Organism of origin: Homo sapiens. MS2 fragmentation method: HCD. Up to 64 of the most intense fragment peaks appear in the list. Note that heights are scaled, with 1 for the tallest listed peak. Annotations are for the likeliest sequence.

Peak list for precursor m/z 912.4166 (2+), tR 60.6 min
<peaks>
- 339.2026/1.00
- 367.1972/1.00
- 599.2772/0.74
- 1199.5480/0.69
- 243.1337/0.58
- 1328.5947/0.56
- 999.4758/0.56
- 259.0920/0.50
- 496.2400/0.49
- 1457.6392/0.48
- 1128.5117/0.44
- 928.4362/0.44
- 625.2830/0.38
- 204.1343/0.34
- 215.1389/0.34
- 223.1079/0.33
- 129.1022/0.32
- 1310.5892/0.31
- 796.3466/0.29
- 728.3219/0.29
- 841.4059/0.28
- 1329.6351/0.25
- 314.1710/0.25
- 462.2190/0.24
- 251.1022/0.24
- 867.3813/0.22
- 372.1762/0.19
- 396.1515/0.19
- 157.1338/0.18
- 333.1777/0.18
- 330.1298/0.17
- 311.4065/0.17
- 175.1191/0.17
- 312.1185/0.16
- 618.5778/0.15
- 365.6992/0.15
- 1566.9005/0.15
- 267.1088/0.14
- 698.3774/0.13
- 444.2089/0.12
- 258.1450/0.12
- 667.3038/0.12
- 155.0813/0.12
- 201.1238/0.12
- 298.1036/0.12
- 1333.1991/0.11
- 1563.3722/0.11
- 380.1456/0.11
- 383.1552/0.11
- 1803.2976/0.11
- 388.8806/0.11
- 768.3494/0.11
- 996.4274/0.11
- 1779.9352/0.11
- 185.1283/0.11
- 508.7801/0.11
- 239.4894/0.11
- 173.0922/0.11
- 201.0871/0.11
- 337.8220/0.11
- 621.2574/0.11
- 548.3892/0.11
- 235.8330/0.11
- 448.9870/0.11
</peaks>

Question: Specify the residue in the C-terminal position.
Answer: K (lysine).

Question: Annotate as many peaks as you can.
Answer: [(204.1343, "y2 +GK"), (333.1777, "y3 +E"), (462.2190, "y4 +E"), (599.2772, "y5 +H"), (728.3219, "y6 +E"), (841.4059, "y7 +L"), (928.4362, "y8 +S"), (999.4758, "y9 +A"), (1128.5117, "y10 +E"), (1199.5480, "y11 +A"), (1328.5947, "y12 +E"), (1457.6392, "y13 +E"), (367.1972, "b4"), (496.2400, "b5 +E"), (625.2830, "b6 +E"), (129.1022, "y1-H2O"), (444.2089, "y4-H2O"), (1310.5892, "y12-H2O"), (155.0813, "a2"), (339.2026, "a4"), (157.1338, "internal AL-CO"), (173.0922, "internal EA-CO"), (185.1283, "internal AL"), (201.0871, "internal EA"), (201.1238, "internal SL"), (215.1389, "internal LE-CO"), (243.1337, "internal LE"), (259.0920, "internal EE"), (267.1088, "internal EH"), (312.1185, "internal EEA-H2O"), (314.1710, "internal ALE"), (330.1298, "internal EEA"), (372.1762, "internal LEE"), (396.1515, "internal EHE")]

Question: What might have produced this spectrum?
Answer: [Gln->pyro-Glu]-QAALEEAEASLEHEEGK [high]

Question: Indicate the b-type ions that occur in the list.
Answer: b4, b5 and b6.

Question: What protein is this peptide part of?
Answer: Myosin-2 (MYH2, Q9UKX2), residues 1547 to 1563 (other genes whose proteins hold it: 2).

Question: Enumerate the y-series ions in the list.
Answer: y2, y3, y4, y5, y6, y7, y8, y9, y10, y11, y12 and y13.